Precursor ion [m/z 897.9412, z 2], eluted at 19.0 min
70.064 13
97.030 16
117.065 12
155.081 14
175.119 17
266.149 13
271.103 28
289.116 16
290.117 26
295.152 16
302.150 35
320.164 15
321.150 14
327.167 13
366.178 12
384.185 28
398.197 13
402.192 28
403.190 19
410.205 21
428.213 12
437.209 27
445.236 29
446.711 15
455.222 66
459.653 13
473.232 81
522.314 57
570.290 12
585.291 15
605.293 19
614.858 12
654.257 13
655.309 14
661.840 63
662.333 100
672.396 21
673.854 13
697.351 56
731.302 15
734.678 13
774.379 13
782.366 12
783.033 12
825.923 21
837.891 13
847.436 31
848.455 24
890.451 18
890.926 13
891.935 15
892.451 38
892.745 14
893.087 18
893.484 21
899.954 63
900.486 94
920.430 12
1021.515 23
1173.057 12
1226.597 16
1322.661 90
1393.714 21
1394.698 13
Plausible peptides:
1. SGGSIAPGFEGGQQPLHR	90%
PTMs: none
Formula: C77H119N25O25
Calculated mass: 1793.8809 Da
Share of listed intensity explained: 43%
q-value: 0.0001
Protein: Large ribosomal subunit protein uL15 (rplO, A0A7L9GJS2)
Position in protein: 42-59
Species: Pseudomonas taiwanensis
Matched peaks: {"70.064": "Imm-P", "117.065": "a2", "155.081": "PG internal", "175.119": "y1", "271.103": "b4-H2O", "289.116": "b4", "295.152": "y2-NH3", "302.150": "PGF internal", "384.185": "b5-H2O", "402.192": "b5", "455.222": "b6-H2O", "473.232": "b6", "522.314": "y4", "570.290": "b7", "661.840": "y12++", "697.351": "y13++", "774.379": "b9", "825.923": "y16++", "1021.515": "y9", "1322.661": "y12", "1393.714": "y13"}

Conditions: The sample originates from Pseudomonas taiwanensis. The proteins had been digested by trypsin. Instrument | 6550 iFunnel Q-TOF LC/MS.